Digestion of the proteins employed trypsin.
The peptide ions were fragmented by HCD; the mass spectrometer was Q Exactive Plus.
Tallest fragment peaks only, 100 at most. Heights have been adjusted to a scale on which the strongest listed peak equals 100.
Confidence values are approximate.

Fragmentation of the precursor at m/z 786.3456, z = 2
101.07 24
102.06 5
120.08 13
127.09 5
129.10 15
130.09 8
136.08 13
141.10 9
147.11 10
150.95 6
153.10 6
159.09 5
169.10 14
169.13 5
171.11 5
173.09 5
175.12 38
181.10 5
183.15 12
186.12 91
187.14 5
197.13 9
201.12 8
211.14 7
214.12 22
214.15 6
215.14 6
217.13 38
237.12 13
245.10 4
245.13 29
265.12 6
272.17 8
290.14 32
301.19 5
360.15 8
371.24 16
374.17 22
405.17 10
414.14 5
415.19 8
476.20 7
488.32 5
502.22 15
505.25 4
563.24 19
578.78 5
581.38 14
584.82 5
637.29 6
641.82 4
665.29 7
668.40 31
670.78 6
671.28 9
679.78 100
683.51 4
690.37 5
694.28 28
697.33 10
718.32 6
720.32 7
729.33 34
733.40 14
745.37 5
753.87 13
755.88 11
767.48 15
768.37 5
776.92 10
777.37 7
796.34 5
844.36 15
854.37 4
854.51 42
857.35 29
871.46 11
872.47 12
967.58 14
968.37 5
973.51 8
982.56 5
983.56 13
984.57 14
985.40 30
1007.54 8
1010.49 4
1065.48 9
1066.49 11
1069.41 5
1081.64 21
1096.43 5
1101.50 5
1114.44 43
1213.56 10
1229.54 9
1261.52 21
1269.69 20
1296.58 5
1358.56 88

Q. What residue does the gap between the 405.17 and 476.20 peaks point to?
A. Taking the difference yields 71.03, in agreement with alanine (A), residue mass 71.04.

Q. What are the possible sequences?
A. NVPFEQYMSADDR (prob. 99%)

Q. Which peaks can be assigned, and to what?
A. [(101.07, "imm(Q)"), (102.06, "imm(E)"), (120.08, "imm(F)"), (136.08, "imm(Y)"), (169.13, "internal-VP-CO"), (175.12, "y(1)"), (186.12, "a(2)"), (197.13, "internal-VP"), (214.12, "b(2)"), (217.13, "internal-PF-CO"), (245.13, "internal-PF"), (290.14, "y(2)"), (374.17, "internal-PFE"), (405.17, "y(3)"), (476.20, "y(4)"), (563.24, "y(5)"), (665.29, "internal-PFEQY"), (670.78, "y(11)-H2O(2+)"), (671.28, "y(11)-NH3(2+)"), (679.78, "y(11)(2+)"), (694.28, "y(6)"), (697.33, "b(6)-H2O"), (720.32, "y(12)-H2O(2+)"), (857.35, "y(7)"), (968.37, "y(8)-NH3"), (985.40, "y(8)"), (1096.43, "y(9)-H2O"), (1114.44, "y(9)"), (1261.52, "y(10)"), (1358.56, "y(11)")]

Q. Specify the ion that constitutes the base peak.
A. The signal at m/z 679.78 corresponds to y(11)(2+), namely the last 11 residues (PFEQYMSADDR), charge 2+.

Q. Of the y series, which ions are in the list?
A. y1, y2, y3, y4, y5, y6, y7, y8, y9, y10 and y11.

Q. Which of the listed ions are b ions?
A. b2.